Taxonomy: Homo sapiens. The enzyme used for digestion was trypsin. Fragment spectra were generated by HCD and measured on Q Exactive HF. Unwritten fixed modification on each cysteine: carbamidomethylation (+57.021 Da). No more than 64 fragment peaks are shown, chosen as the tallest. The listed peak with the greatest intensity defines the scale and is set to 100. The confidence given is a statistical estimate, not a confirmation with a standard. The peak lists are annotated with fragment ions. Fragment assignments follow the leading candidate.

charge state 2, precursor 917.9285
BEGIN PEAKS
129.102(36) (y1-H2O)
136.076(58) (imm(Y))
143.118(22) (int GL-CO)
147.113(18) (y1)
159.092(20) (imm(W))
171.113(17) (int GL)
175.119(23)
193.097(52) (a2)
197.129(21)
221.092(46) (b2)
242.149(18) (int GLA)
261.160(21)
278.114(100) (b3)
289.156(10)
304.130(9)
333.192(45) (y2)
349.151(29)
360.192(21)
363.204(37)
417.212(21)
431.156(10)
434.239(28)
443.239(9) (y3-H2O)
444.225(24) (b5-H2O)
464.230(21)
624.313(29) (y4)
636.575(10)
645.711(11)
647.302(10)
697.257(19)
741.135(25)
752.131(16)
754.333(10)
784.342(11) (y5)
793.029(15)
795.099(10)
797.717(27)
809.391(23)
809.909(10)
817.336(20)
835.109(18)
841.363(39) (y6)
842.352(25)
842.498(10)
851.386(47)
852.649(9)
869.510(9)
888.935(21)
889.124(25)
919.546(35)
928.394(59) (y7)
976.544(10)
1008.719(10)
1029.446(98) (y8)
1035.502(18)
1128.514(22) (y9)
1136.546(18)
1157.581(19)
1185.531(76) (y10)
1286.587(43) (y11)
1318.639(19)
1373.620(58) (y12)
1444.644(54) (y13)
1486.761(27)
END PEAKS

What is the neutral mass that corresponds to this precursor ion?
The calculation (m/z − 1.00728) × 2 returns 1833.842 Da.

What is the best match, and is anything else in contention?
GYGLASTGVTSGCYQWK
Estimated probability: 0.99
Also possible: none in contention

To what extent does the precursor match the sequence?
The computed m/z is 917.9251; the error is therefore +3.7 ppm.